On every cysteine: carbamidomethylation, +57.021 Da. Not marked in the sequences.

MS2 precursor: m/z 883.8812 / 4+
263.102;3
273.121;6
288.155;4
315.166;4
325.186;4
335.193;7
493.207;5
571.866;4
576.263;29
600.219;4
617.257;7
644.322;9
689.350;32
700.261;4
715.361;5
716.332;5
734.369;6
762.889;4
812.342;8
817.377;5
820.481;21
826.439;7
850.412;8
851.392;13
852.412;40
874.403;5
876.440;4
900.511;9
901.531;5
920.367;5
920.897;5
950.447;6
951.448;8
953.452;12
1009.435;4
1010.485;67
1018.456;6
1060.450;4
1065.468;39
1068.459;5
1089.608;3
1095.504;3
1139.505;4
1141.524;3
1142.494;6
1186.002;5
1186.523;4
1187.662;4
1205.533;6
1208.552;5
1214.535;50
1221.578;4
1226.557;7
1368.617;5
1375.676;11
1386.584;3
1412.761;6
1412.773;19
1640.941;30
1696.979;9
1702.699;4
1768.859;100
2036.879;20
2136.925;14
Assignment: SLSGQENTCQGSFTPVHGCVCSEGTYLNEEGK
Confidence: high
Mods: only the fixed ones; Formula: C144H222N42O56S3; Theoretical neutral mass: 3531.4977 Da; Mass error: -0.6 ppm; Matched intensity: 49%; Bond coverage: 18 of 31; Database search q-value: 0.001; Measured neutral mass: 3531.496 Da; Residues whose order the peaks leave open: S1-S3, G4-N7, C9-Q10, P15-V16, G18-V20, N28-K32
Ion assignments: 576.263 is y5, 689.350 is y6, 852.412 is y7, 953.452 is y8, 1010.485 is y9, 1139.505 is y10, 1226.557 is y11, 1386.584 is y12, 1702.699 is y15, 920.367 is y16²⁺, 1018.456 is y18²⁺, 2136.925 is y19, 1142.494 is y20²⁺, 1186.002 is y21²⁺, 1214.535 is y22²⁺, 288.155 is b3, 716.332 is b7, 817.377 is b8, 315.166 is y3-H2O, 1208.552 is y11-H2O, 1009.435 is y18-H2O²⁺, 1060.450 is y19-NH3²⁺, 1205.533 is y22-H2O²⁺, 1065.468 is b20-NH3²⁺, 273.121 is int(SGQ)

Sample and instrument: Sample organism: Danio rerio. Sample conditions: material: regenerating mandible tissue. Digestion was done with trypsin. Mass spectrometer used: Q Exactive HF. These are deconvoluted peaks, so an ion of higher charge, the precursor included, can appear at its 1+ m/z.